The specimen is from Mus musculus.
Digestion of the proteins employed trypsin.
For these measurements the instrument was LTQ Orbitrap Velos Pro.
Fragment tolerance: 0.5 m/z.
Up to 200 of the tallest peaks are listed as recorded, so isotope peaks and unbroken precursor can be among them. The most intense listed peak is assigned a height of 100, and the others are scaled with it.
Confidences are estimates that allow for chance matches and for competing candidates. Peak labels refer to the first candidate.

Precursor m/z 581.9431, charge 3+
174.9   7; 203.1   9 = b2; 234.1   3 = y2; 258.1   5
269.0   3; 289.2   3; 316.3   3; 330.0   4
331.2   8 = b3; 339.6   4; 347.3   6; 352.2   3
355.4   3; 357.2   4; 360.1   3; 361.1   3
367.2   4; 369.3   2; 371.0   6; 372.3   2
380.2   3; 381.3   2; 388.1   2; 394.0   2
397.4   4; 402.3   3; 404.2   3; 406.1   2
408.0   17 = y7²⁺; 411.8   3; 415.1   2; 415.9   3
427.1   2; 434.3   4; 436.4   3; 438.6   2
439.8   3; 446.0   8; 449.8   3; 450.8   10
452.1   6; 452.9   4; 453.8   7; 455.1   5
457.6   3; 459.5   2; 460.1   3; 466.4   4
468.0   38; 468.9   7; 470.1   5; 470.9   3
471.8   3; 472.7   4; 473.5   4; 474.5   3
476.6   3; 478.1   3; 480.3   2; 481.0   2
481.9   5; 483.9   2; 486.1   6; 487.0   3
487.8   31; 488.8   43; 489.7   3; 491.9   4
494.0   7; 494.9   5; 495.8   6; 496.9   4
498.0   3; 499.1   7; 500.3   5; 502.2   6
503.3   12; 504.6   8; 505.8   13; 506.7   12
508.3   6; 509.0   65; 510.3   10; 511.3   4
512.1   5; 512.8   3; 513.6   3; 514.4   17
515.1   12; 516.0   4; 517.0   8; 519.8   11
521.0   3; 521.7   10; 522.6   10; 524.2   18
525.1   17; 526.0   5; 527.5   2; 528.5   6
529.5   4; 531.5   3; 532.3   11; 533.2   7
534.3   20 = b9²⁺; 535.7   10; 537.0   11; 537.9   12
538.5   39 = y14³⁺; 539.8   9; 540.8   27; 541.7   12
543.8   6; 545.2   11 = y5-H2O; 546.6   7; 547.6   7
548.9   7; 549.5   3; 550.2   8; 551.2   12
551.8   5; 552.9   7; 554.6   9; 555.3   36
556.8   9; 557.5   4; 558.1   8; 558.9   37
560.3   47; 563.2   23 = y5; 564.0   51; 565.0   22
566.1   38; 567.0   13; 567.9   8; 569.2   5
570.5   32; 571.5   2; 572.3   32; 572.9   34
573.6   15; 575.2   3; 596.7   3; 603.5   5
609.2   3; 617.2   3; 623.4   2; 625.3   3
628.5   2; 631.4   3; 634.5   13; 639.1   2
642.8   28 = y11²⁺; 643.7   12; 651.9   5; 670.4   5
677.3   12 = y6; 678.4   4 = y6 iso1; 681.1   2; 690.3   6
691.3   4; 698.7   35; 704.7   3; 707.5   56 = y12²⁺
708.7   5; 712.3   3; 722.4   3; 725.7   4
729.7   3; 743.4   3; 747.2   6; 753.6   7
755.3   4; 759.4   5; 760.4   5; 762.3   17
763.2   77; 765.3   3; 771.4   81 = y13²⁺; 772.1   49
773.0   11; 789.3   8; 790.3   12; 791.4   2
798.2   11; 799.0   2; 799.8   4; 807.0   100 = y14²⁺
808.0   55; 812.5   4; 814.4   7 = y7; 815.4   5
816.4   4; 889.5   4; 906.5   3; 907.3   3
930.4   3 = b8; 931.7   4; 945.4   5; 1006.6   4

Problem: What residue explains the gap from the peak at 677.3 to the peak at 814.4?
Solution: The gap equals 137.1 and corresponds to histidine (H), which has a residue mass of 137.1.

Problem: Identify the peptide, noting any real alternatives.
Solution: MAQENPKMHNSEISK
Certainty: 0.98

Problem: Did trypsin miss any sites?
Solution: 1, on the C-terminal side of K7.